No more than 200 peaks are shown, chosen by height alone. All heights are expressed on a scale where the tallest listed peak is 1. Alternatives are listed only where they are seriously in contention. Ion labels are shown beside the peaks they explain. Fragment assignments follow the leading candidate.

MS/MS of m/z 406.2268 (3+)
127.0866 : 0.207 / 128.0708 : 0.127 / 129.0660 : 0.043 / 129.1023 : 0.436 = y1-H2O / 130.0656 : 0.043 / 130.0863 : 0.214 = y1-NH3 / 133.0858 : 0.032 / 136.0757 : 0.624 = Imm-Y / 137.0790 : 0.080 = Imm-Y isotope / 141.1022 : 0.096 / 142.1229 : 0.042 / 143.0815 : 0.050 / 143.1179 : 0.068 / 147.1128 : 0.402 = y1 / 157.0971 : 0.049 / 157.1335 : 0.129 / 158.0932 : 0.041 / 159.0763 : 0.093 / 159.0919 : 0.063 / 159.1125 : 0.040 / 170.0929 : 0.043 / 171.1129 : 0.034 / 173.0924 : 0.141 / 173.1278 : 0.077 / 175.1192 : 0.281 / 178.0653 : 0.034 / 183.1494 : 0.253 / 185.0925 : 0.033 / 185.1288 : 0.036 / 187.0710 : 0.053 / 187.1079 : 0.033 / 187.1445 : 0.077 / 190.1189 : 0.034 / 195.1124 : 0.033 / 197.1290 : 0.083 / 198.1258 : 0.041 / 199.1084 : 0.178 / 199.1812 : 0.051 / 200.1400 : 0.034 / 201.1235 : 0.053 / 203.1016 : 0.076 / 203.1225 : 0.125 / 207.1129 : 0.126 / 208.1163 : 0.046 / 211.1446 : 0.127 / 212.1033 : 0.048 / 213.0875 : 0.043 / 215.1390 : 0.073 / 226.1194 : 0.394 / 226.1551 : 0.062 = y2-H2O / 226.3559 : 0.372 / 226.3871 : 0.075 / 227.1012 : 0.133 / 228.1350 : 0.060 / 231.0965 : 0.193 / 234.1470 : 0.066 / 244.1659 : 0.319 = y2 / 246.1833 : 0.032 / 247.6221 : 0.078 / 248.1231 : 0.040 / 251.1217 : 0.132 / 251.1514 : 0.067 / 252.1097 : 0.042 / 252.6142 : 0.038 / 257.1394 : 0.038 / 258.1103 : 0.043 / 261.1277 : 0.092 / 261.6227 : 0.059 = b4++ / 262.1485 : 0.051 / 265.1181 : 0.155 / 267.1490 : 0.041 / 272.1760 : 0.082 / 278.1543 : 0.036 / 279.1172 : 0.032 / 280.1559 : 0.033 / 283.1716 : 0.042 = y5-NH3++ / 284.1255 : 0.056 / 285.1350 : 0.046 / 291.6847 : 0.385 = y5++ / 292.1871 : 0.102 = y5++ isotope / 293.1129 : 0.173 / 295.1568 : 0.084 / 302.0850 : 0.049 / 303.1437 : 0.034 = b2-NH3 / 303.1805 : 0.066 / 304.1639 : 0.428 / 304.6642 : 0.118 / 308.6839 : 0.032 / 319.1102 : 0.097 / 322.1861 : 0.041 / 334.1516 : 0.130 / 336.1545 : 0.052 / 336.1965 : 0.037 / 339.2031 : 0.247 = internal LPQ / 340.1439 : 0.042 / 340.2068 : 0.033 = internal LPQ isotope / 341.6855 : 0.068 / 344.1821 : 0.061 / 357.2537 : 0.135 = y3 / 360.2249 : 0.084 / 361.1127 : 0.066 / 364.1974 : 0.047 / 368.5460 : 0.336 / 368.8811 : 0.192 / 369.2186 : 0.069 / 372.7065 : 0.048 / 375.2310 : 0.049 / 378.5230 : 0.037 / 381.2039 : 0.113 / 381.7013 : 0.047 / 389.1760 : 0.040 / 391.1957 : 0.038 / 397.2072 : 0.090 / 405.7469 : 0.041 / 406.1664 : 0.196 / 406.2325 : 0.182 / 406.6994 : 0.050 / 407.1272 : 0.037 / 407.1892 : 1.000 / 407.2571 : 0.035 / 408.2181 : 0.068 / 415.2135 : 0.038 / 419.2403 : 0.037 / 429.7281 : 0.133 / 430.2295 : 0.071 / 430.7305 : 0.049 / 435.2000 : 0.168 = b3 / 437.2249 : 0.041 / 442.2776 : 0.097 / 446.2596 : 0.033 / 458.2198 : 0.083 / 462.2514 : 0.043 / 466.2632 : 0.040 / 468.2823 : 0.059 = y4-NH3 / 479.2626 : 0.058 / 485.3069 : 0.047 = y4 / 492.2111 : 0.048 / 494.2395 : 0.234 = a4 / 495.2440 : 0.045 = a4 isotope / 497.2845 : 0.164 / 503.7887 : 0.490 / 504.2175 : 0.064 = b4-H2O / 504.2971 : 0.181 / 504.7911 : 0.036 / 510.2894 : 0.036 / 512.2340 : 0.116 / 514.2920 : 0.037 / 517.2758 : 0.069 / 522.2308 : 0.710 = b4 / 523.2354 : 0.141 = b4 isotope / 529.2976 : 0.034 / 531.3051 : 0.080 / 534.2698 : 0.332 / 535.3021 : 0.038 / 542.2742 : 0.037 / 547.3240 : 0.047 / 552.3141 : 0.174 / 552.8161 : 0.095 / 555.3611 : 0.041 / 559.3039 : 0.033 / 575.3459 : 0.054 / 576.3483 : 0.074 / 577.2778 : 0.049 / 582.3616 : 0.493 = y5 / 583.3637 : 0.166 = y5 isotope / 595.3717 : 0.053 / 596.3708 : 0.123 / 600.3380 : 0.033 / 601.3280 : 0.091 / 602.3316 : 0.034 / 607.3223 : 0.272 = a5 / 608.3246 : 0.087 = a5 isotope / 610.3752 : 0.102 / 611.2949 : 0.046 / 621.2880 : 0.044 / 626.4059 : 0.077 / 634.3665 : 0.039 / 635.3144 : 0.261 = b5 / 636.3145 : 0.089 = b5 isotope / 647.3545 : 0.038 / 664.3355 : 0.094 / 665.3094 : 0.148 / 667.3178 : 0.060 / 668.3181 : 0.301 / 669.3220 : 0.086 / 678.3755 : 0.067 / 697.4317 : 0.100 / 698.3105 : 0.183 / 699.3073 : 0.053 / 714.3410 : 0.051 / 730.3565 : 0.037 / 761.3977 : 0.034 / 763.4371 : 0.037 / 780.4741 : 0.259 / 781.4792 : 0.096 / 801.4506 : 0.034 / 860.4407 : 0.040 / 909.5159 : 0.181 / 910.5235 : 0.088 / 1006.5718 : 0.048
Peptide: YRDSLPQLPK
Reliability: confident
Close rivals: none in contention
Modifications: none
Formula: C55H89N15O16
Monoisotopic mass: 1215.6612 Da
Cleavages seen: 7 of 9
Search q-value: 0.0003
Protein match: TBC1 domain family member 7 (TBC1D7, Q9P0N9)
Organism: Homo sapiens
Observed mass: 1215.659 Da
Stretches of unproven order: Y1-D3
Probable co-eluting peptide: LPPEGILHNVK, charge 3, m/z 406.24; its peaks: 211.1446 b2, 246.1833 y2, 360.2249 y3, 497.2845 y4, 780.4741 y7, 909.5159 y8, 1006.5718 y9

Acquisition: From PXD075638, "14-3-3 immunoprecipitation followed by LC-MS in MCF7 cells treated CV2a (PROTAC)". The origin of the sample is Homo sapiens. Experimental condition: strain: MCF7; material: cells; extract: pan-14-3-3 immunoprecipitation. Cleaved with trypsin. Instrument: Orbitrap Exploris 480 (fragmentation by HCD).